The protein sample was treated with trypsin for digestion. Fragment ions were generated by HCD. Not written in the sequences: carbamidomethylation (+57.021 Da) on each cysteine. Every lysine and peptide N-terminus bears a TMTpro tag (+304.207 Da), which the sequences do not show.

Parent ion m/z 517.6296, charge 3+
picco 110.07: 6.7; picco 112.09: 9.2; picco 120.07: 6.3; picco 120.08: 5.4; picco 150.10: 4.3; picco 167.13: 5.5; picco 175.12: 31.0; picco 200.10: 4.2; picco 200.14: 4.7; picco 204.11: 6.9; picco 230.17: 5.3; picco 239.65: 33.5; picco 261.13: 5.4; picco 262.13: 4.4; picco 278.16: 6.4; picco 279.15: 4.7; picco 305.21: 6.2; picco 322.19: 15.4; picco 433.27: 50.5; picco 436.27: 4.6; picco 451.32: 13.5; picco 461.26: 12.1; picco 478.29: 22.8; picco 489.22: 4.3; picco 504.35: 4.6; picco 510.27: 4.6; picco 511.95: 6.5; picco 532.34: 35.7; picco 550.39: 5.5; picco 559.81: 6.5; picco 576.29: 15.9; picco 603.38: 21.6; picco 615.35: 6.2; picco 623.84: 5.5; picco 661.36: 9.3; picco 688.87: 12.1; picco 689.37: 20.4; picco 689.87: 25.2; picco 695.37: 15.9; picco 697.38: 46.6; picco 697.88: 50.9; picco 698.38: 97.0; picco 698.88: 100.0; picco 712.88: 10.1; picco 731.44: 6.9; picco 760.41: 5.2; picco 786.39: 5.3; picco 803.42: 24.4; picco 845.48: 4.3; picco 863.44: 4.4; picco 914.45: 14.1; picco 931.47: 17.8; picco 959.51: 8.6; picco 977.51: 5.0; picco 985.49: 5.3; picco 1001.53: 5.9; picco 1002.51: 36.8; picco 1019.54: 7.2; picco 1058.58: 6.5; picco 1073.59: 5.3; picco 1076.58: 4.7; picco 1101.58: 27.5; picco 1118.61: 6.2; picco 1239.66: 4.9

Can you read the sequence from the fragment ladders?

At charge 3+, a precursor m/z of 517.6296 gives a neutral mass of 1549.867 Da.

y ladder, read from the C-terminal end, beginning with water plus a proton (19.018):
y1 175.12: +156.10 = R
y2 322.19: +147.07 = F
y3 478.29: +156.10 = R
y ion 1019.54: +541.25 = a gap, left open
y ion 1118.61: +99.07 = V
Taking the last y ion from MH+ leaves 432.26 = Q with the terminal +304.21

Series: b; read from: N-terminus; start: a proton (1.007):
b1 433.27: +432.26 = Q with the terminal +304.21
b2 532.34: +99.07 = V
b3 603.38: +71.04 = A
b4 731.44: +128.06 = Q
b5 845.48: +114.04 = N
b7 1073.59: +228.11 = a gap (could be D + L/I, or E + V, or M + P, in either order)
MH+ minus water minus the last b ion: 459.27 = a gap, left open

That gives QVAQN[228.11 Da]RFR; these steps do not settle the rest.

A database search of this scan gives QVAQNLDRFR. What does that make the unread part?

- LD: calculated 228.111, observed 228.11
The peptide's calculated mass is 1549.865 Da.

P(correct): 99%
Peaks accounted for: y1 = 175.12, y2 = 322.19, y3 = 478.29, y3²⁺ = 239.65, y8 = 1019.54, y8²⁺ = 510.27, y9 = 1118.61, y9²⁺ = 559.81, b1 = 433.27, b2 = 532.34, b3 = 603.38, b4 = 731.44, b5 = 845.48, b7 = 1073.59, b8²⁺ = 615.35, y3-NH3 = 461.26, y4-NH3 = 576.29, y5-NH3 = 689.37, y6-NH3 = 803.42, y7-NH3 = 931.47, y8-H2O = 1001.53, y8-NH3 = 1002.51, y9-NH3 = 1101.58, a2 = 504.35, precursor-NH3³⁺ = 511.95, int(AQ) = 200.10, immonium R-NH3 = 112.09, immonium F = 120.08, cleaved tag = 305.21